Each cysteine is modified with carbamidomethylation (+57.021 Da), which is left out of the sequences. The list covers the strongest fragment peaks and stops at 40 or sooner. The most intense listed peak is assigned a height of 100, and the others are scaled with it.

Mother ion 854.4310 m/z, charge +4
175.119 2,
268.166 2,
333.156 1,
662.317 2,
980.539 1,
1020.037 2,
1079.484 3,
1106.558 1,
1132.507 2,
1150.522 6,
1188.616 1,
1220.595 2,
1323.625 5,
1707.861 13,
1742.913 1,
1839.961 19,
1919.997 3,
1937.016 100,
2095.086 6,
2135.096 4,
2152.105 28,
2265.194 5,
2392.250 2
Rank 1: FGQAATM(ox)EGIGAIGGTPPAFNRPAPGAEFAPNKR (confidence 0.90)
Formula: C151H232N44O45S | Protein match: Non-POU domain-containing octamer-binding protein (Nono, Q99K48) | Neutral mass: 3413.695 Da
Annotated peaks:
175.119 2 = y1,
268.166 2 = unknown,
333.156 1 = b3,
662.317 2 = unknown,
980.539 1 = unknown,
1020.037 2 = unknown,
1079.484 3 = b11,
1106.558 1 = unknown,
1132.507 2 = b12-H2O,
1150.522 6 = b12,
1188.616 1 = y24-NH3^2,
1220.595 2 = unknown,
1323.625 5 = unknown,
1707.861 13 = precursor^2,
1742.913 1 = y16,
1839.961 19 = y17,
1919.997 3 = y18-NH3,
1937.016 100 = y18,
2095.086 6 = y20,
2135.096 4 = y21-NH3,
2152.105 28 = y21,
2265.194 5 = y22,
2392.250 2 = unknown

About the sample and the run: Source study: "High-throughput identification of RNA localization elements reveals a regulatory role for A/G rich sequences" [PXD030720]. Sample from Mus musculus. Recorded for this sample: material: RNA pull-down eluate from differentiated neuronal cell lysate; extract: desthiobiotinylated RNA affinity purification. Proteins were subjected to digestion with trypsin. The instrument in this experiment was Q Exactive HF. Note that fragments of known charge are reported as if singly charged.